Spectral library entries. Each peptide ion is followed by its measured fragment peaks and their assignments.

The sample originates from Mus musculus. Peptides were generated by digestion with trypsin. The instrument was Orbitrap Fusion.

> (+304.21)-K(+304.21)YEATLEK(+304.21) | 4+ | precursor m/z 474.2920
mass = 110.060 | int = 3
mass = 110.202 | int = 2
mass = 119.708 | int = 2
mass = 122.976 | int = 2
mass = 136.076 | int = 11 | id = imm Y
mass = 137.644 | int = 4
mass = 141.139 | int = 5
mass = 150.131 | int = 3
mass = 152.102 | int = 3
mass = 161.088 | int = 3
mass = 161.092 | int = 39
mass = 161.870 | int = 3
mass = 163.485 | int = 3
mass = 164.313 | int = 3
mass = 171.284 | int = 3
mass = 183.077 | int = 4
mass = 187.145 | int = 13 | id = TL-CO internal
mass = 194.648 | int = 4
mass = 197.129 | int = 4 | id = TL-H2O internal
mass = 215.139 | int = 10 | id = TL internal
mass = 226.164 | int = 5 | id = y1++
mass = 230.171 | int = 20
mass = 232.177 | int = 5
mass = 239.804 | int = 3
mass = 243.136 | int = 4 | id = LE internal
mass = 261.162 | int = 3
mass = 270.781 | int = 4
mass = 273.204 | int = 14
mass = 281.680 | int = 9 | id = y2-H2O++
mass = 286.459 | int = 3
mass = 286.875 | int = 3
mass = 304.432 | int = 4
mass = 305.215 | int = 28 | id = tag ion
mass = 322.242 | int = 7
mass = 355.266 | int = 12
mass = 368.762 | int = 8
mass = 369.263 | int = 41 | id = b1++
mass = 374.085 | int = 7
mass = 385.315 | int = 5
mass = 388.289 | int = 8
mass = 389.321 | int = 4
mass = 423.623 | int = 4
mass = 436.298 | int = 4
mass = 436.798 | int = 12
mass = 450.319 | int = 4
mass = 450.795 | int = 47 | id = b2++
mass = 451.321 | int = 84 | id = y1
mass = 501.319 | int = 26
mass = 514.816 | int = 16
mass = 515.317 | int = 100 | id = b3++
mass = 521.826 | int = 4
mass = 536.838 | int = 23
mass = 545.398 | int = 5
mass = 550.835 | int = 56 | id = b4++
mass = 562.354 | int = 18 | id = y2-H2O
mass = 579.343 | int = 7
mass = 580.365 | int = 63 | id = y2
mass = 587.363 | int = 9
mass = 592.354 | int = 28 | id = b5-H2O++
mass = 601.360 | int = 19 | id = b5++
mass = 604.825 | int = 4
mass = 668.788 | int = 4
mass = 693.451 | int = 9 | id = y3
mass = 742.454 | int = 4
mass = 768.208 | int = 3
mass = 787.394 | int = 13
mass = 875.502 | int = 5
mass = 946.542 | int = 5
mass = 1023.554 | int = 4
mass = 1026.571 | int = 6
mass = 1028.580 | int = 6
mass = 1029.579 | int = 7
mass = 1047.592 | int = 5
P(correct): 0.99

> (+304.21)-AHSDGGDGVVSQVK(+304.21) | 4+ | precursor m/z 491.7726
mass = 110.072 | int = 3 | id = imm H
mass = 110.478 | int = 2
mass = 114.239 | int = 2
mass = 117.621 | int = 2
mass = 117.651 | int = 2
mass = 118.359 | int = 2
mass = 120.606 | int = 2
mass = 123.703 | int = 2
mass = 123.718 | int = 2
mass = 125.722 | int = 2
mass = 139.152 | int = 2
mass = 149.145 | int = 2
mass = 149.154 | int = 3
mass = 149.159 | int = 4
mass = 149.163 | int = 6
mass = 149.168 | int = 9
mass = 149.173 | int = 6
mass = 149.178 | int = 14
mass = 149.189 | int = 15
mass = 149.193 | int = 7
mass = 149.198 | int = 8
mass = 149.203 | int = 6
mass = 149.208 | int = 5
mass = 149.213 | int = 5
mass = 149.217 | int = 2
mass = 149.222 | int = 3
mass = 149.241 | int = 2
mass = 151.040 | int = 2
mass = 151.535 | int = 2
mass = 162.516 | int = 2
mass = 169.098 | int = 3
mass = 173.435 | int = 2
mass = 175.119 | int = 3
mass = 181.544 | int = 16
mass = 183.113 | int = 4
mass = 187.227 | int = 3
mass = 197.640 | int = 2
mass = 208.780 | int = 2
mass = 211.663 | int = 2
mass = 216.098 | int = 7 | id = SQ internal
mass = 224.140 | int = 3
mass = 225.195 | int = 2
mass = 230.171 | int = 7
mass = 230.406 | int = 3
mass = 243.162 | int = 3
mass = 257.160 | int = 8 | id = b2++
mass = 284.070 | int = 2
mass = 305.215 | int = 13 | id = tag ion
mass = 309.189 | int = 5
mass = 322.241 | int = 5
mass = 330.723 | int = 3
mass = 348.258 | int = 3 | id = a1
mass = 358.189 | int = 14 | id = b4++
mass = 363.751 | int = 2
mass = 376.253 | int = 12 | id = b1
mass = 386.700 | int = 7 | id = b5++
mass = 388.289 | int = 7
mass = 401.214 | int = 3
mass = 415.211 | int = 8 | id = b6++
mass = 423.724 | int = 7
mass = 434.873 | int = 3
mass = 451.321 | int = 51 | id = y1
mass = 463.719 | int = 10 | id = b7-H2O++
mass = 472.725 | int = 38 | id = b7++
mass = 479.240 | int = 3
mass = 485.318 | int = 5 | id = a2
mass = 487.238 | int = 8
mass = 501.236 | int = 100 | id = b8++
mass = 506.647 | int = 3
mass = 508.194 | int = 2
mass = 513.313 | int = 7 | id = b2
mass = 527.767 | int = 8
mass = 536.772 | int = 18
mass = 550.390 | int = 18 | id = y2
mass = 550.770 | int = 18 | id = b9++
mass = 600.343 | int = 3 | id = b3
mass = 661.423 | int = 6 | id = y3-NH3
mass = 715.374 | int = 4 | id = b4
mass = 742.292 | int = 3
mass = 823.525 | int = 3
mass = 944.444 | int = 3 | id = b7
mass = 950.119 | int = 3
mass = 1001.464 | int = 8 | id = b8
mass = 1044.532 | int = 3
mass = 1051.543 | int = 3
mass = 1133.626 | int = 3
mass = 1152.691 | int = 3
P(correct): 0.99

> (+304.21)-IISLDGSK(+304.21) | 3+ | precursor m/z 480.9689
mass = 117.066 | int = 3 | id = GS-CO internal
mass = 145.061 | int = 7 | id = GS internal
mass = 147.954 | int = 1
mass = 155.105 | int = 1
mass = 159.085 | int = 4
mass = 160.345 | int = 1
mass = 167.180 | int = 1
mass = 173.056 | int = 4 | id = DG internal
mass = 173.129 | int = 21 | id = IS-CO internal
mass = 182.922 | int = 1
mass = 183.113 | int = 4 | id = IS-H2O internal
mass = 188.924 | int = 1
mass = 194.648 | int = 3
mass = 195.656 | int = 5
mass = 196.072 | int = 3
mass = 201.124 | int = 12 | id = IS internal
mass = 214.083 | int = 2
mass = 226.164 | int = 1 | id = y1++
mass = 229.119 | int = 5 | id = LD internal
mass = 230.171 | int = 8
mass = 232.177 | int = 6
mass = 242.078 | int = 2
mass = 260.675 | int = 6 | id = y2-H2O++
mass = 269.680 | int = 5 | id = y2++
mass = 277.224 | int = 2
mass = 289.186 | int = 4 | id = y3-H2O++
mass = 294.118 | int = 1
mass = 298.141 | int = 1 | id = SLD-H2O internal
mass = 300.706 | int = 4
mass = 304.212 | int = 1
mass = 304.231 | int = 2
mass = 305.215 | int = 27 | id = tag ion
mass = 309.711 | int = 2
mass = 316.151 | int = 5 | id = SLD internal
mass = 319.362 | int = 1
mass = 322.243 | int = 2
mass = 337.694 | int = 4
mass = 343.252 | int = 2
mass = 346.109 | int = 1
mass = 388.227 | int = 5
mass = 388.289 | int = 5
mass = 389.301 | int = 2
mass = 390.305 | int = 24 | id = a1
mass = 394.933 | int = 1
mass = 415.238 | int = 4
mass = 417.296 | int = 4
mass = 417.316 | int = 2
mass = 418.299 | int = 100 | id = b1
mass = 450.318 | int = 2
mass = 451.321 | int = 49 | id = y1
mass = 491.316 | int = 2
mass = 503.389 | int = 5 | id = a2
mass = 520.343 | int = 2 | id = y2-H2O
mass = 530.378 | int = 2
mass = 531.384 | int = 50 | id = b2
mass = 538.353 | int = 14 | id = y2
mass = 577.364 | int = 5 | id = y3-H2O
mass = 587.349 | int = 2
mass = 588.404 | int = 2
mass = 590.421 | int = 6 | id = a3
mass = 595.375 | int = 22 | id = y3
mass = 599.402 | int = 3
mass = 600.405 | int = 52 | id = b3-H2O
mass = 612.394 | int = 6
mass = 617.412 | int = 2
mass = 618.416 | int = 51 | id = b3
mass = 634.868 | int = 1
mass = 653.941 | int = 1
mass = 662.865 | int = 1
mass = 674.382 | int = 2
mass = 675.787 | int = 1
mass = 692.391 | int = 7 | id = y4-H2O
mass = 703.508 | int = 2 | id = a4
mass = 708.408 | int = 1
mass = 710.402 | int = 13 | id = y4
mass = 713.491 | int = 2 | id = b4-H2O
mass = 731.500 | int = 3 | id = b4
mass = 766.581 | int = 1
mass = 822.226 | int = 1
mass = 846.524 | int = 2 | id = b5
mass = 1303.869 | int = 1
mass = 1311.825 | int = 1
mass = 1423.854 | int = 2
P(correct): 0.99